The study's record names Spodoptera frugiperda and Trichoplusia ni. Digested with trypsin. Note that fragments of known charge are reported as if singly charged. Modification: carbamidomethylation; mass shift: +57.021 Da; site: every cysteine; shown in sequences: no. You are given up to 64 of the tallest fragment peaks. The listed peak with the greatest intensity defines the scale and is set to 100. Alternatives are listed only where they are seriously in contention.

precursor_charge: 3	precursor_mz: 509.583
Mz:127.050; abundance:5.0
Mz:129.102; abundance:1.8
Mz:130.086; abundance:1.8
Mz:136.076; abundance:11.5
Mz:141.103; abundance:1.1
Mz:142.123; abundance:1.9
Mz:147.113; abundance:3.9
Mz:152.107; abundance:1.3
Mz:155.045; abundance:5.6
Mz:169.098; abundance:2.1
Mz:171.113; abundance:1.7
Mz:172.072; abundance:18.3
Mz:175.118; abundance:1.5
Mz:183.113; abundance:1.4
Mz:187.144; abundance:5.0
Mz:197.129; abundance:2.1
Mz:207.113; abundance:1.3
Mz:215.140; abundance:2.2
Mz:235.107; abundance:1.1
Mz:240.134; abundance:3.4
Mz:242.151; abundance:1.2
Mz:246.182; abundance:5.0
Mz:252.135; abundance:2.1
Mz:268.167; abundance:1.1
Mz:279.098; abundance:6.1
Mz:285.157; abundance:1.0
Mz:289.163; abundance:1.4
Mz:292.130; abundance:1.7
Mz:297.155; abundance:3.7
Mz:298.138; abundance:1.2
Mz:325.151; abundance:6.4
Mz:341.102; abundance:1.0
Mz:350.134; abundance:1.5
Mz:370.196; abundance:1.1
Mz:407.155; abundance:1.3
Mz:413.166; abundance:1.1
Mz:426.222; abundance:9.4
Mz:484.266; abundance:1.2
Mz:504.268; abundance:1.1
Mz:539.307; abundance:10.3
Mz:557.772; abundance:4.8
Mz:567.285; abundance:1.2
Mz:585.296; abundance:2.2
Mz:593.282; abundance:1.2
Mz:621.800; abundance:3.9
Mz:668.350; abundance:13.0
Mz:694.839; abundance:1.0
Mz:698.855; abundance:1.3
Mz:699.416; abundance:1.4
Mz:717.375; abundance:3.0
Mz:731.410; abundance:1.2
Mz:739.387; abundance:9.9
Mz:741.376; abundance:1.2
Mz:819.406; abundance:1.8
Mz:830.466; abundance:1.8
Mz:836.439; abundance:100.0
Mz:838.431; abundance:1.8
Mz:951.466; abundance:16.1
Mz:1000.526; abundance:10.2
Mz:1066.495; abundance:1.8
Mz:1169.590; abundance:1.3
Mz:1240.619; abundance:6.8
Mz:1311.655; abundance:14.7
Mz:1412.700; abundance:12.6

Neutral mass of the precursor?
The expression (m/z − 1.00728) × 3 evaluates to 1525.727 Da.

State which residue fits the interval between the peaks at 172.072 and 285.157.
For a gap of 113.085, the match is leucine or isoleucine (L/I), with residue mass 113.084.

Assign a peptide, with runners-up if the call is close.
1) GNLGAYDPAEIHNR (99%)

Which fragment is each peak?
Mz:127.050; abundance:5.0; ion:none
Mz:129.102; abundance:1.8; ion:none
Mz:130.086; abundance:1.8; ion:none
Mz:136.076; abundance:11.5; ion:imm Y
Mz:141.103; abundance:1.1; ion:int PA-CO
Mz:142.123; abundance:1.9; ion:none
Mz:147.113; abundance:3.9; ion:none
Mz:152.107; abundance:1.3; ion:none
Mz:155.045; abundance:5.6; ion:b2-NH3
Mz:169.098; abundance:2.1; ion:int PA
Mz:171.113; abundance:1.7; ion:int LG
Mz:172.072; abundance:18.3; ion:b2
Mz:175.118; abundance:1.5; ion:y1
Mz:183.113; abundance:1.4; ion:none
Mz:187.144; abundance:5.0; ion:none
Mz:197.129; abundance:2.1; ion:none
Mz:207.113; abundance:1.3; ion:int AY-CO
Mz:215.140; abundance:2.2; ion:none
Mz:235.107; abundance:1.1; ion:int AY
Mz:240.134; abundance:3.4; ion:none
Mz:242.151; abundance:1.2; ion:int LGA
Mz:246.182; abundance:5.0; ion:none
Mz:252.135; abundance:2.1; ion:none
Mz:268.167; abundance:1.1; ion:none
Mz:279.098; abundance:6.1; ion:int YD
Mz:285.157; abundance:1.0; ion:b3
Mz:289.163; abundance:1.4; ion:y2
Mz:292.130; abundance:1.7; ion:int GAY
Mz:297.155; abundance:3.7; ion:none
Mz:298.138; abundance:1.2; ion:none
Mz:325.151; abundance:6.4; ion:b4-NH3
Mz:341.102; abundance:1.0; ion:none
Mz:350.134; abundance:1.5; ion:int AYD
Mz:370.196; abundance:1.1; ion:y6²⁺
Mz:407.155; abundance:1.3; ion:int GAYD
Mz:413.166; abundance:1.1; ion:int DPAE
Mz:426.222; abundance:9.4; ion:y3
Mz:484.266; abundance:1.2; ion:none
Mz:504.268; abundance:1.1; ion:none
Mz:539.307; abundance:10.3; ion:y4
Mz:557.772; abundance:4.8; ion:y9²⁺
Mz:567.285; abundance:1.2; ion:none
Mz:585.296; abundance:2.2; ion:none
Mz:593.282; abundance:1.2; ion:y10²⁺
Mz:621.800; abundance:3.9; ion:y11²⁺
Mz:668.350; abundance:13.0; ion:y5
Mz:694.839; abundance:1.0; ion:none
Mz:698.855; abundance:1.3; ion:none
Mz:699.416; abundance:1.4; ion:none
Mz:717.375; abundance:3.0; ion:none
Mz:731.410; abundance:1.2; ion:none
Mz:739.387; abundance:9.9; ion:y6
Mz:741.376; abundance:1.2; ion:none
Mz:819.406; abundance:1.8; ion:y7-NH3
Mz:830.466; abundance:1.8; ion:none
Mz:836.439; abundance:100.0; ion:y7
Mz:838.431; abundance:1.8; ion:none
Mz:951.466; abundance:16.1; ion:y8
Mz:1000.526; abundance:10.2; ion:none
Mz:1066.495; abundance:1.8; ion:none
Mz:1169.590; abundance:1.3; ion:none
Mz:1240.619; abundance:6.8; ion:none
Mz:1311.655; abundance:14.7; ion:none
Mz:1412.700; abundance:12.6; ion:none

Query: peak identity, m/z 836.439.
The peak at m/z 836.439 is y7: the last 7 residues (PAEIHNR), charge 1+.

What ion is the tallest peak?
m/z 836.439, ion y7, the last 7 residues (PAEIHNR), charge 1+.